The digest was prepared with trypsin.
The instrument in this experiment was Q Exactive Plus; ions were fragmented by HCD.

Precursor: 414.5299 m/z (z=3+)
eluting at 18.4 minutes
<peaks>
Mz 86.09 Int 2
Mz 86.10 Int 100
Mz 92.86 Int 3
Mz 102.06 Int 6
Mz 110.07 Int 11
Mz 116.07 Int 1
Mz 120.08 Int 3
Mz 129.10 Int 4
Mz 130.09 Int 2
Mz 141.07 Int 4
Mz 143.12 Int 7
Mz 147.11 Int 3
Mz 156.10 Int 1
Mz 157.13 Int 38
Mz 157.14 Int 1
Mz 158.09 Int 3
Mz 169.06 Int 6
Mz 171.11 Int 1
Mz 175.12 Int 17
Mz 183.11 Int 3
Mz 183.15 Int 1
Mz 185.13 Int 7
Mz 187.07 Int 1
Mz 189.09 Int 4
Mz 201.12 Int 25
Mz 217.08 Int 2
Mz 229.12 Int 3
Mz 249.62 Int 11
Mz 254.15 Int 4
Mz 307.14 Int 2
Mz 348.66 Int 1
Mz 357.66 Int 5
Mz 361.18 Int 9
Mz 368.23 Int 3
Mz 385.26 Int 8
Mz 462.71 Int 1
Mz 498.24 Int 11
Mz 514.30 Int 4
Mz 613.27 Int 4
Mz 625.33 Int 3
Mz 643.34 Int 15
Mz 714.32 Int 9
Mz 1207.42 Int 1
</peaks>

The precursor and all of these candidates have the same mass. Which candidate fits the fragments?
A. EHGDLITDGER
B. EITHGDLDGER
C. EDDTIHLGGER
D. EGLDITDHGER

Option D: EGLDITDHGER.

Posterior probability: 0.99
Labelled peaks: 175.12 y1 +R, 361.18 y3 +GE, 498.24 y4 +H, 249.62 y4++, 613.27 y5 +D, 307.14 y5++, 714.32 y6 +T, 357.66 y6++, 187.07 b2 +EG, 158.09 y1-NH3, 348.66 y6-H2O++, 462.71 y8-H2O++, 169.06 b2-H2O, 102.06 a1, 143.12 GL-CO internal, 171.11 GL internal, 189.09 TD-CO internal, 201.12 LD-CO internal, 217.08 TD internal, 229.12 LD internal, 86.10 L/I immonium, 110.07 H immonium